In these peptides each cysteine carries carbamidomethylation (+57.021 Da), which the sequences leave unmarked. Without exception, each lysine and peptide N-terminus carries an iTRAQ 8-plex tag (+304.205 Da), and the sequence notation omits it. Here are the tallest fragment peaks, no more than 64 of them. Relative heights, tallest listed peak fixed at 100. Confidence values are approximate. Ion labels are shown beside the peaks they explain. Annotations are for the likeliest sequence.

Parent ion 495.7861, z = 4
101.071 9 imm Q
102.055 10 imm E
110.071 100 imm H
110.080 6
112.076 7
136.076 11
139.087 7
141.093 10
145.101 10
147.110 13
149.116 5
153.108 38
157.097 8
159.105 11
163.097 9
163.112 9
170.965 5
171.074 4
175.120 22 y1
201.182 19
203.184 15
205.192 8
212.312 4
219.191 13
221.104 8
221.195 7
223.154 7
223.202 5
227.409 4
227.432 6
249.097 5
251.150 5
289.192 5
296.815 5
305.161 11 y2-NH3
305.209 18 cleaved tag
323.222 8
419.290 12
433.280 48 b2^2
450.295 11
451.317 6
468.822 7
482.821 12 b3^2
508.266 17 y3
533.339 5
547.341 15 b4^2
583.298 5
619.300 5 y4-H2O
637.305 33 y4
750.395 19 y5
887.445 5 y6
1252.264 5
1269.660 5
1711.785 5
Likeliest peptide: QKVEHIEWFR (almost certain, 99%)
Mods: only the fixed ones
Molecular formula: C78[13C]14H142N24[15N]2O22
Precursor mass error: -2.5 ppm
Intensity explained: 49%
Backbone bonds with an ion: 7 of 9
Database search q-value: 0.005
Protein: Small ribosomal subunit protein mS31 (MRPS31, A0A452ECC8)
Residues: 359-368
Organism: Capra hircus
Neutral mass: 1979.115 Da
Order not fixed by the main ion series: Q1-K2, W8-F9

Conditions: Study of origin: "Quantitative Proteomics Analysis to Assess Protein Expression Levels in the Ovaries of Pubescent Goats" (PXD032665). The sample is from Capra hircus. Sample details: strain: Anhui white goat; material: ovary; itraq mix: prepubertal and pubertal ovaries. Digestion of the proteins employed trypsin. Measurements were performed with Q Exactive HF as the instrument.